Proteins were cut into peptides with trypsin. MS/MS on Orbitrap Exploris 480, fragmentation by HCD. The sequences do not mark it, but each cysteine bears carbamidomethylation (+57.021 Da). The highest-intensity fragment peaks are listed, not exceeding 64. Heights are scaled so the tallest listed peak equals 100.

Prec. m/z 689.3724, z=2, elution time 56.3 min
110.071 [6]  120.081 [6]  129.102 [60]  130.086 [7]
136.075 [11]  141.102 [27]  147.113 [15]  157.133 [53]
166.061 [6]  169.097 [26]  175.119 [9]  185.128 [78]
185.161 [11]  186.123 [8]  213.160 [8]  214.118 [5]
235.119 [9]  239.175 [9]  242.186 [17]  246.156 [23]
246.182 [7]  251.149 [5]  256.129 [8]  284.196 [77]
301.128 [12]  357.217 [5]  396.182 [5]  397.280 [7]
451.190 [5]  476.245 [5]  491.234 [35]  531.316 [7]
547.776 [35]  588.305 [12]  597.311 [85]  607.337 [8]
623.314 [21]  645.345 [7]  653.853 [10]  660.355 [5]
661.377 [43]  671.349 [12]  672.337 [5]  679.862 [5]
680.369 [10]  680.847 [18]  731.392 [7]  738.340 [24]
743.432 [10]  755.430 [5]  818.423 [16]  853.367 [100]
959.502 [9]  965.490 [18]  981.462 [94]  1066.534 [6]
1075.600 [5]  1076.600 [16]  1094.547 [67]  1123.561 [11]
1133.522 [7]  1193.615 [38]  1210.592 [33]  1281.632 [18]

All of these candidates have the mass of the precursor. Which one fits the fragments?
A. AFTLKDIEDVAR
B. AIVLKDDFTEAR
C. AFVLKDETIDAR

AIVLKDDFTEAR, candidate B.

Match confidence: firm
Fragment ions:
853.367 → y7+
981.462 → y8+
597.311 → y10++
185.128 → b2+
284.196 → b3+
1094.547 → y9+
157.133 → a2+
1193.615 → y10+
491.234 → y8++
547.776 → y9++
738.340 → y6+
246.156 → y2+
623.314 → y5+
242.186 → int. LK
588.305 → y10-H2O++
680.369 → precursor-H2O++
653.853 → y11++
175.119 → y1+
213.160 → int. IV
397.280 → b4+
645.345 → y11-NH3++
120.081 → Imm-F
476.245 → y4+
755.430 → b7+